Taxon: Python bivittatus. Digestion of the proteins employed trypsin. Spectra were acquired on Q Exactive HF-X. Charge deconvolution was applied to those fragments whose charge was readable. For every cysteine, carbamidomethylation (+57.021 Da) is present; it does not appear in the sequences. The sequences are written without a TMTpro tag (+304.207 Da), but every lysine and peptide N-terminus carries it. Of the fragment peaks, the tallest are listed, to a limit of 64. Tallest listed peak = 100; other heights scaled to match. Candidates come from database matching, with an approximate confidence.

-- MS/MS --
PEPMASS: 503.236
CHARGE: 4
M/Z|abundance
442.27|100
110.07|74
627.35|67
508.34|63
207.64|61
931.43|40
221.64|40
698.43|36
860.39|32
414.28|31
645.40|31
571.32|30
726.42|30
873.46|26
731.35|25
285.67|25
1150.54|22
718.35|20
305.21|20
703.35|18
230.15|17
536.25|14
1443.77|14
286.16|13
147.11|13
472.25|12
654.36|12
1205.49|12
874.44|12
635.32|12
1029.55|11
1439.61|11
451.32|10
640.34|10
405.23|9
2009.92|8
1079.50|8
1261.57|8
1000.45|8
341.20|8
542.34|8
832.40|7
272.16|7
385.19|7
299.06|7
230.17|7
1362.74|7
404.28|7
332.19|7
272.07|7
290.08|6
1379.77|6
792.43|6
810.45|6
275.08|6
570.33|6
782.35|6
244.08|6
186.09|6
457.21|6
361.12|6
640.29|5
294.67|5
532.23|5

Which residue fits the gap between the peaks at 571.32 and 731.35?
They sit 160.03 apart, and that matches cysteine (C) with carbamidomethylation (residue mass 160.03).

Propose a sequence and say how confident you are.
  HECEACNCHGK, probability 99%

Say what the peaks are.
{"110.07": "Imm-H", "221.64": "b1++", "272.07": "internal EC-H2O", "275.08": "internal CN", "286.16": "b2++", "290.08": "internal EC", "305.21": "whole tag", "361.12": "internal CEA", "414.28": "a1+", "442.27": "b1+", "451.32": "y1+", "457.21": "b5-H2O++", "508.34": "y2+", "571.32": "b2+", "640.29": "y8++", "645.40": "y3+", "703.35": "a3+", "731.35": "b3+", "832.40": "a4+", "860.39": "b4+", "931.43": "b5+", "1079.50": "y6+", "1150.54": "y7+", "1205.49": "b7+", "1261.57": "y8-H2O+", "1439.61": "y9+", "2009.92": "precursor+"}

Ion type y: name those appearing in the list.
y1, y2, y3, y6, y7, y8 and y9.

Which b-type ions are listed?
b1, b2, b3, b4, b5 and b7.